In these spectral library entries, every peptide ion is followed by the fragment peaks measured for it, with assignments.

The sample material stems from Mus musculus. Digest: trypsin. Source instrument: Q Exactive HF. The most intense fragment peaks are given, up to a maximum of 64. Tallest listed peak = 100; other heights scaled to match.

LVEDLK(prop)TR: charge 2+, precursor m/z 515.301
[185.165, 100] a2
[86.097, 88] imm L/I
[817.438, 63] y6
[72.081, 39] imm V
[688.397, 31] y5
[573.371, 29] y4
[213.160, 22] b2
[276.167, 12] y2
[175.119, 12] y1
[84.082, 11]
[460.289, 10] y3
[140.107, 8]
[120.081, 6]
[201.124, 6] internal VE-CO
[689.411, 6]
[916.510, 5] y7
[304.153, 5]
[799.422, 5] y6-H2O
[84.045, 5] imm E-H2O
[136.076, 5]
[800.436, 4]
[267.122, 4]
[126.092, 4]
[129.103, 3]
[558.415, 3]
[708.418, 3]
[245.076, 3] internal ED
[443.259, 3] y3-NH3
[229.118, 3] internal VE
[130.087, 3]
[138.475, 3]
[244.167, 3]
[105.798, 3]
[126.582, 3]
[424.672, 2]
Confidence: fairly high, 90%

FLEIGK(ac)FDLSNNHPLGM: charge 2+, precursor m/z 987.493
[233.165, 100] a2
[261.159, 82] b2
[390.203, 70] b3
[1471.686, 26] y13
[828.360, 26]
[1097.503, 25] y10
[869.392, 24] y8
[1244.570, 23] y11
[341.218, 22] internal IGK(ac)
[417.218, 20] y4
[1055.491, 18]
[982.476, 18] y9
[228.135, 17] internal GK(ac)
[243.135, 15] internal LE
[681.302, 15]
[554.276, 13] y5
[215.139, 13] internal LE-CO
[452.251, 13]
[375.203, 12] internal GK(ac)F
[453.185, 12] internal SNNH
[331.144, 11]
[1454.673, 11] y13-NH3
[566.266, 11]
[183.149, 11] internal PL-CO
[197.129, 11]
[1584.760, 11] y14
[800.363, 11]
[211.144, 10] internal PL
[783.352, 9]
[1227.567, 9] y11-NH3
[1038.470, 8]
[536.261, 8]
[317.181, 8]
[299.173, 7]
[828.528, 7]
[560.302, 7] b5
[292.129, 6]
[490.233, 6] internal GK(ac)FD
Confidence: high, 99%

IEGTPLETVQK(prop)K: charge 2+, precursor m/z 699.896
[998.587, 100] y8
[243.134, 79] b2
[215.139, 77] a2
[499.797, 38] y8(2+)
[300.155, 33] b3
[788.447, 30] y6
[659.406, 29] y5
[459.291, 25] y3
[331.233, 23] y2
[183.149, 23] internal PL-CO
[1156.657, 22] y10
[441.286, 18]
[340.185, 17] internal PLE
[901.539, 16] y7
[558.359, 14] y4
[442.268, 13] y3-NH3
[211.145, 13] internal PL
[401.203, 12] b4
[159.076, 12] internal GT
[383.192, 12] b4-H2O
[356.180, 12]
[140.107, 11]
[668.363, 11] internal PLETVQ
[270.108, 10] internal EGT-H2O
[288.118, 9] internal EGT
[147.113, 9] y1
[373.208, 9] a4
[522.292, 8]
[569.825, 8] y10-H2O(2+)
[136.076, 8]
[480.242, 7] b5-H2O
[423.224, 7]
[129.103, 7] y1-H2O
[355.196, 6]
[130.086, 6] y1-NH3
[852.481, 6]
[540.302, 6] internal PLETV
[299.159, 6]
[770.436, 5] y6-H2O
[304.150, 5]
[142.122, 5]
[313.186, 5] internal QK(prop)
[313.223, 5] y2-H2O
[102.056, 5] imm E
[1099.630, 5] y9
[680.364, 4]
[834.471, 4]
[981.580, 4]
[513.298, 4]
[685.382, 4]
[808.421, 4]
[282.145, 4] b3-H2O
[126.092, 4]
[1267.681, 4] y11-H2O
[197.128, 3]
[242.114, 3]
[1138.640, 3] y10-H2O
[412.256, 3] internal VQK(prop)
[224.103, 3]
[116.071, 3]
[252.097, 3]
[1285.686, 3] y11
[443.264, 3]
[557.340, 3]
Confidence: fairly high, 90%